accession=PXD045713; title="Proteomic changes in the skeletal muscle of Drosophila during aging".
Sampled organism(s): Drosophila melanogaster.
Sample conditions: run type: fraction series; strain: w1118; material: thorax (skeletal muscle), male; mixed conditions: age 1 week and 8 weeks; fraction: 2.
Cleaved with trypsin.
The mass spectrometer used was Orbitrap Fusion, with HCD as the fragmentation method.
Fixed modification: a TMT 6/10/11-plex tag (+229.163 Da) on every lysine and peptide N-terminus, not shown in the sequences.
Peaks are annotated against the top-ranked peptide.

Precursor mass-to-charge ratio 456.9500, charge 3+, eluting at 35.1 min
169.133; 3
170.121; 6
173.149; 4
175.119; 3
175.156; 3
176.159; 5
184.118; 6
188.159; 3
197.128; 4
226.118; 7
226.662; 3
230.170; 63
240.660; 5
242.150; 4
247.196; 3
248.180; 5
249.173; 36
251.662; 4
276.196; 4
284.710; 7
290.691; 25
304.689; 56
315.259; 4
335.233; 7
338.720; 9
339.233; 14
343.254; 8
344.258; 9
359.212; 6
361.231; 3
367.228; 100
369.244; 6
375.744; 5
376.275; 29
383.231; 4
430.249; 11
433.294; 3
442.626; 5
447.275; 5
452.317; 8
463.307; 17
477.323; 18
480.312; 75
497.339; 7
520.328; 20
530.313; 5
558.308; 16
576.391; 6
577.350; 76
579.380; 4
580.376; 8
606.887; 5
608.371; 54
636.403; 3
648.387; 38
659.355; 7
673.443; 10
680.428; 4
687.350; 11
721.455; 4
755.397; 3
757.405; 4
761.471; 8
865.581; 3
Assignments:
376.28	y1
463.31	y2
520.33	y3
577.35	y4
648.39	y5
761.47	y6
367.23	b1
184.12	b1++
480.31	b2
240.66	b2++
608.37	b3
304.69	b3++
721.46	b4
361.23	b4++
251.66	y3-H2O++
339.23	a1
452.32	a2
580.38	a3
242.15	int(LQ)
230.17	tag ion
Possible sequences:
1) HLQLAGGSK, 99%
Formula: C55[13C]8H107N15[15N]2O16
Explained intensity: 66%
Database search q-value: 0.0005
Precursor neutral mass: 1367.828 Da
Order not shown by the fragments: none